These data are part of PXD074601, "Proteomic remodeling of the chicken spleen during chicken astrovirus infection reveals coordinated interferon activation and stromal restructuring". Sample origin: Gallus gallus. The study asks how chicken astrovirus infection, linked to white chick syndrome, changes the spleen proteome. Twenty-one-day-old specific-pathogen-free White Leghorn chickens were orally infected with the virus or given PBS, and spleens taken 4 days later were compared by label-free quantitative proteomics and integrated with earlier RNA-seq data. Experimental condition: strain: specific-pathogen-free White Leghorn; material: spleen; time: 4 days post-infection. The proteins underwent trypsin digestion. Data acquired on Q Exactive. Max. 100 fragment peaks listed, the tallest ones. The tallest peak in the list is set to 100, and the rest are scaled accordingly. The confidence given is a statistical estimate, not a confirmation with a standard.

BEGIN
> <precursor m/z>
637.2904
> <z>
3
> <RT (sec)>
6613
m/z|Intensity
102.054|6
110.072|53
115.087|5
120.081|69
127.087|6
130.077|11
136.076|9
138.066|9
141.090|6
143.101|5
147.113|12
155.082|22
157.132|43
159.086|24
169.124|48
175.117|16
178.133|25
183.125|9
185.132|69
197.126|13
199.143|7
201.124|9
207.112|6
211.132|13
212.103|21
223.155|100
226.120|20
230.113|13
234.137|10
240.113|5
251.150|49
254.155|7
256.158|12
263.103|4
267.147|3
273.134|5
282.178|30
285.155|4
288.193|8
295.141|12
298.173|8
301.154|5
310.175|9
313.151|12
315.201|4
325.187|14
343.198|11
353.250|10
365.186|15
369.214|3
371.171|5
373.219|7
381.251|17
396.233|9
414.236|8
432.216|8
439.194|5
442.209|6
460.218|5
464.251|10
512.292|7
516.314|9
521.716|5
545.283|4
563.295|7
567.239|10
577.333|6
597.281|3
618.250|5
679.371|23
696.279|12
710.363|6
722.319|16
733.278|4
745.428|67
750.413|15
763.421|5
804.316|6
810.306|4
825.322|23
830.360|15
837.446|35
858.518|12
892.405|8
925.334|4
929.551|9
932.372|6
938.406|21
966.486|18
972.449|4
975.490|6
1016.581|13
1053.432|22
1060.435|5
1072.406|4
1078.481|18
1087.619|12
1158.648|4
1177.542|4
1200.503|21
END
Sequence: HIPGASFFDIEEC[+45.9877]RDK (confidence 99%)
PTMs: methylthio (MMTS) blocking on C13; Chemical formula: C83H124N22O26S2; Theoretical neutral mass: 1908.8499 Da; Error: -0.3 ppm; Explained intensity: 33%; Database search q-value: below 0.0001; Organism: Gallus gallus; Observed mass: 1908.849 Da; Residues whose order the peaks leave open: H1-I2, P3-S6, C13-D15
Ions assigned: 147.113 [y1+], 567.239 [y4+], 696.279 [y5+], 825.322 [y6+], 938.406 [y7+], 1053.432 [y8+], 1200.503 [y9+], 830.360 [y14++], 251.150 [b2+], 563.295 [b6+], 710.363 [b7+], 972.449 [b9+], 545.283 [b6-H2O+], 223.155 [a2+], 226.120 [int(PGA)], 313.151 [int(PGAS)], 460.218 [int(PGASF)], 102.054 [imm. E], 110.072 [imm. H], 120.081 [imm. F]